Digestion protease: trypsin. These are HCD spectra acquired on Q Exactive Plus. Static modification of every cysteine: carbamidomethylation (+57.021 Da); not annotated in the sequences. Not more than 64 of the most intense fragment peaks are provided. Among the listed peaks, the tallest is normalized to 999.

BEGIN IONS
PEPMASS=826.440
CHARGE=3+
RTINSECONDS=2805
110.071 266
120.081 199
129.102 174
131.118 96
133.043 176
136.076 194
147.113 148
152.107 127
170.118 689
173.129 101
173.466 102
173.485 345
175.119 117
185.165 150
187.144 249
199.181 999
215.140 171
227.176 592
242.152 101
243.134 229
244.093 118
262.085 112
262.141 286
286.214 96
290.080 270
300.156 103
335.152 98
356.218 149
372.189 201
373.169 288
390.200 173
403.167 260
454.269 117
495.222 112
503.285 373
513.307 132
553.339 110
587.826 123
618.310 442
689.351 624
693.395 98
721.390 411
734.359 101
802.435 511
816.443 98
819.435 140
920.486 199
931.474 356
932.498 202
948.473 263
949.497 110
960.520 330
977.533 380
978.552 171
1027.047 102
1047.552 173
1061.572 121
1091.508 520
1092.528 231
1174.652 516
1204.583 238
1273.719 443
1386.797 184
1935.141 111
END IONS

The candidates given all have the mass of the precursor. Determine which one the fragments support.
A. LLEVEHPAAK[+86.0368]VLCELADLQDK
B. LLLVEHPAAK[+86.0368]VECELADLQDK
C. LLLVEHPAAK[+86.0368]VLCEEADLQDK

Chosen: A (LLEVEHPAAK[+86.0368]VLCELADLQDK). b and y ions matched: 18 for A, 11 for B and 7 for C.

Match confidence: 0.90
Peak labels: 110.071 -> immonium H, 129.102 -> y1-18, 133.043 -> immonium C(cam), 147.113 -> y1, 199.181 -> a2, 215.140 -> int. LE-28, 227.176 -> b2, 242.152 -> int. LQ, 243.134 -> int. LE, 244.093 -> int. QD, 262.085 -> int. CE-28, 262.141 -> y2, 290.080 -> int. CE, 300.156 -> int. LAD, 356.218 -> b3, 372.189 -> y3-18, 373.169 -> y3-17, 390.200 -> y3, 403.167 -> int. LCE, 454.269 -> int. PAAK[+86.0368], 495.222 -> int. EVEH, 503.285 -> y4, 553.339 -> int. PAAK[+86.0368]V, 587.826 -> b10^2, 618.310 -> y5, 689.351 -> y6, 693.395 -> a6, 721.390 -> b6, 802.435 -> y7, 931.474 -> y8, 960.520 -> b9, 1091.508 -> y9, 1174.652 -> b10, 1204.583 -> y10, 1273.719 -> b11, 1386.797 -> b12